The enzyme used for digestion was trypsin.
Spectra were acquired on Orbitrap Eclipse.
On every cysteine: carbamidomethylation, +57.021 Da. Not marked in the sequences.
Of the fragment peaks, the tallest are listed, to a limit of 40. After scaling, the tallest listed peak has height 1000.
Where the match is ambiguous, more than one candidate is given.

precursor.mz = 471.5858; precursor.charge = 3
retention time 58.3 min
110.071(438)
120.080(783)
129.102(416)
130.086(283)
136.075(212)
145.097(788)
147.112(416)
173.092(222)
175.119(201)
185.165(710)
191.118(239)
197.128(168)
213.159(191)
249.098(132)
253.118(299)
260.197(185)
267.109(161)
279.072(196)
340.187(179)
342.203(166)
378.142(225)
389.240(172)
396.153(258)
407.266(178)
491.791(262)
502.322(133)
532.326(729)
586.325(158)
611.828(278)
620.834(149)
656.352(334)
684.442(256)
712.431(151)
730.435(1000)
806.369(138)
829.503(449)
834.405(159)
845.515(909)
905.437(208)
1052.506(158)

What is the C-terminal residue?
Lysine, i.e. K.

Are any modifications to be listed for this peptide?
No reportable modification.

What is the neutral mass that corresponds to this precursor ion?
(m/z − 1.00728) × 3 = 1411.736 Da.

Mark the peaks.
mz,ion
147.112,y1 +K
260.197,y2 +L
407.266,y3 +F
845.515,y7
491.791,y8++ +H
620.834,y10++ +EE
656.352,y11++ +A
173.092,b2 +TA
129.102,y1-H2O
130.086,y1-NH3
611.828,y10-H2O++
145.097,a2
185.165,internal IV-CO
213.159,internal IV
249.098,internal EH-H2O
267.109,internal EH
340.187,internal PEI
342.203,internal EIV
378.142,internal EEH-H2O
396.153,internal EEH
586.325,internal PEIVF
110.071,Imm-H
120.080,Imm-F

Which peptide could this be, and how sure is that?
#1 TAEEHPEIVFLK, firm, 99%

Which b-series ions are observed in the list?
b2.

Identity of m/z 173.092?
m/z: 173.092 | Ion: b2 | Description: the first 2 residues (TA), charge 1+

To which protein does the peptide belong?
Thioredoxin domain-containing protein (KIW84_011276, A0A9D5BEL6, Pisum sativum), residues 116 to 127.

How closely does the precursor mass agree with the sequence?
The theoretical m/z is 471.5855, which gives an error of +0.6 ppm.